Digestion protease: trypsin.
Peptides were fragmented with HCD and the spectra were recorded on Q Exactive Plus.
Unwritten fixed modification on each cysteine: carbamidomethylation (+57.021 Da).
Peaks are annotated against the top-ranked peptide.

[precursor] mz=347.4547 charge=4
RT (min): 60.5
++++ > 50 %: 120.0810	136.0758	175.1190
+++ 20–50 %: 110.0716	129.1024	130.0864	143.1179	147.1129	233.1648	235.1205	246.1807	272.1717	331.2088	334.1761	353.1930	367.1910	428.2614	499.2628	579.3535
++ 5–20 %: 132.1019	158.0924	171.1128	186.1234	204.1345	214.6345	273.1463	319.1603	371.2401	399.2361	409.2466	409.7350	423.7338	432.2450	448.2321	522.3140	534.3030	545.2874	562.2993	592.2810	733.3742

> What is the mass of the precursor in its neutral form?
From (m/z − 1.00728) × 4 we get 1385.790 Da.

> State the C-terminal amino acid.
Arginine, R.

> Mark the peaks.
175.1190 (y1), 331.2088 (y3), 499.2628 (b4), 367.1910 (b6++), 428.2614 (y4), 110.0716 (imm(H)), 214.6345 (y4++), 423.7338 (b7++), 733.3742 (b6), 158.0924 (y1-NH3)

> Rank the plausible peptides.
INRDPHLLPGVR
Est. probability: 0.99

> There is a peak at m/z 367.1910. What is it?
The identity of the m/z 367.1910 peak is b6++: the first 6 residues (INRDPH), charge 2+.